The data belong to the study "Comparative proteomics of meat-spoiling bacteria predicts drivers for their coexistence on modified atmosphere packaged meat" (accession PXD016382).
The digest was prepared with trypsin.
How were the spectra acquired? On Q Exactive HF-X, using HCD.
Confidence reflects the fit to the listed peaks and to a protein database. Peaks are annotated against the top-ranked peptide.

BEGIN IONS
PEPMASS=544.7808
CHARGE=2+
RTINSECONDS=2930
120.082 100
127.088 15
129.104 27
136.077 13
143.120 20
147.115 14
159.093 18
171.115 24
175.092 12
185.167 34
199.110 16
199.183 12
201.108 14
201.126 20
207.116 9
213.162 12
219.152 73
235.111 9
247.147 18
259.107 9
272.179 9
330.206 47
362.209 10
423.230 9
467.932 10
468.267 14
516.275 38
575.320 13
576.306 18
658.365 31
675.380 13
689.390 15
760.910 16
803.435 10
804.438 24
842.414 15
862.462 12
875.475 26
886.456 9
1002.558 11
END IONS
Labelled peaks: Imm-F at 120.082, a2 at 219.152, b2 at 247.147, y3 at 423.230, y7 at 842.414
First choice: FVSFANKFE
Posterior probability: 80%
Measured neutral mass: 1087.547 Da